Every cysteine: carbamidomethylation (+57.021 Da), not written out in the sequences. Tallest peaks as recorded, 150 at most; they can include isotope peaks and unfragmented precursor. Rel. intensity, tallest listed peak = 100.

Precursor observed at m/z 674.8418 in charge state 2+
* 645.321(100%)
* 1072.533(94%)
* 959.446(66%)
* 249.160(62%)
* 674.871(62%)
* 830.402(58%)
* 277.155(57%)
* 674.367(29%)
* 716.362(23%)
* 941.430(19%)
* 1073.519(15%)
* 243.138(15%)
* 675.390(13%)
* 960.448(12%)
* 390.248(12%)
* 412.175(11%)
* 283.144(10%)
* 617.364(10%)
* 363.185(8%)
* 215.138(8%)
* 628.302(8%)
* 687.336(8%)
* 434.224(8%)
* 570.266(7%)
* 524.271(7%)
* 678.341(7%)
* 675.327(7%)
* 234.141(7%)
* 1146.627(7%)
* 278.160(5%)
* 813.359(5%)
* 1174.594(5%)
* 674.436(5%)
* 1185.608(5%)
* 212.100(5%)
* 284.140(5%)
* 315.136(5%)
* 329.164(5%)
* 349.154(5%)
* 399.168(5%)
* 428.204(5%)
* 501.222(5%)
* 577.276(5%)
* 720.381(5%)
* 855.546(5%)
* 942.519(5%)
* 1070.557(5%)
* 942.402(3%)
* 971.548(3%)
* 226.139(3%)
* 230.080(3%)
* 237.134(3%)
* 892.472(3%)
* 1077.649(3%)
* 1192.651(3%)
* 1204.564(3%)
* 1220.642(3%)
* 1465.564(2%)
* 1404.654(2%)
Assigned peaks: 234.141 y2, 249.160 a2, 277.155 b2, 278.160 b2 iso1, 363.185 y3, 434.224 y4, 628.302 y6-NH3, 645.321 y6, 687.336 b6-NH3, 716.362 y7, 813.359 y8-NH3, 830.402 y8, 941.430 y9-H2O, 942.402 y9-NH3, 959.446 y9, 960.448 y9 iso1, 1072.533 y10, 1185.608 y11
Interpretation: YLIENAPNAESK
How sure: secure
Chemical formula: C59H93N15O21
Matched intensity: 63%
Cleavages seen: 9 of 11
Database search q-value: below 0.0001
Observed mass: 1347.669 Da
Order not fixed by the main ion series: P7-N8, S11-K12

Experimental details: The sample was sourced from Oncorhynchus mykiss. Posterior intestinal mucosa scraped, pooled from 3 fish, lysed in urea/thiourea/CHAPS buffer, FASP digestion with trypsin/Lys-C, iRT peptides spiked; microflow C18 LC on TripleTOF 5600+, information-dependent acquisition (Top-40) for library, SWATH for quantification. Sample details: material: posterior intestinal mucosa; treatment: Yersinia ruckeri biotype 1 (CSF007-82) bath exposure; time: 3 days post exposure; extract: FASP tryptic digest. Protease: trypsin. The measurements were made on TripleTOF 5600.